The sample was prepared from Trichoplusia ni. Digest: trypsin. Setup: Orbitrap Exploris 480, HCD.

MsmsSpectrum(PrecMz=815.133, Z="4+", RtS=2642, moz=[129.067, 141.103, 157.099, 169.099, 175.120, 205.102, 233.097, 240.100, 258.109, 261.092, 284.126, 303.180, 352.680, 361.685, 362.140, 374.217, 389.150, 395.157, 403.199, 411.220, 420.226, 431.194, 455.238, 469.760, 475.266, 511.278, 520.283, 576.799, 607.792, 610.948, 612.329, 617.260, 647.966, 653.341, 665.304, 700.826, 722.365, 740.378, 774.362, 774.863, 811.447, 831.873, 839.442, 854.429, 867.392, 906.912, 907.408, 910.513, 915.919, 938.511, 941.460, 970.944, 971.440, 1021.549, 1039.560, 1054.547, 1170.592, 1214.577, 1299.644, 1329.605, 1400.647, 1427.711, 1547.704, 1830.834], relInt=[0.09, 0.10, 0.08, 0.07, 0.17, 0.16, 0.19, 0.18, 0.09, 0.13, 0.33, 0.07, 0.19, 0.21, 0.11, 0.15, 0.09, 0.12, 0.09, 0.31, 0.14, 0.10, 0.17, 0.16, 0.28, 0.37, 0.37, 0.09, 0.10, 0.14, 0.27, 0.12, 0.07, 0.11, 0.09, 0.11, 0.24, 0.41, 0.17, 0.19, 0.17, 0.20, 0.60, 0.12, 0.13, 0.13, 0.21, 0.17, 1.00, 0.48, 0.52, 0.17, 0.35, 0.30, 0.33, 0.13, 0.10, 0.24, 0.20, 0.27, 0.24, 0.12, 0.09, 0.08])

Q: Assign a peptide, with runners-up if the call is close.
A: RPSNPTSVVTMEQPADFADC(cam)ISNQHTAQR
Confidence in the match: firm

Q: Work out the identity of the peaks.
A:
ion	m/z
int. PA-CO	141.103
int. PA	169.099
y1	175.120
int. TM-CO	205.102
int. TM	233.097
int. EQ-H2O	240.100
int. EQ	258.109
int. ME	261.092
int. PAD	284.126
y2	303.180
b7-H2O 2+	361.685
int. TME	362.140
y3	374.217
int. MEQ	389.150
b8-H2O 2+	411.220
b8 2+	420.226
int. PADF	431.194
b4	455.238
b9 2+	469.760
y4	475.266
b10-H2O 2+	511.278
b10 2+	520.283
b11-H2O 2+	576.799
y10 2+	607.792
y16 3+	610.948
y5	612.329
int. PADFAD	617.260
b6	653.341
y11 2+	665.304
y12 2+	700.826
b7-H2O	722.365
b7	740.378
y13 2+	774.362
y13 2+ isotope	774.863
a8	811.447
y14 2+	831.873
b8	839.442
y7	854.429
y15 2+	867.392
y16-H2O 2+	906.912
y16-NH3 2+	907.408
a9	910.513
y16 2+	915.919
b9	938.511
y8	941.460
y17-H2O 2+	970.944
y17-NH3 2+	971.440
b10-H2O	1021.549
b10	1039.560
y9	1054.547
b11	1170.592
y10	1214.577
b12	1299.644
y11	1329.605
y12	1400.647
b13	1427.711
y13	1547.704
y16	1830.834

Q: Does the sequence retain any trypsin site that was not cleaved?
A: Missed sites: 0.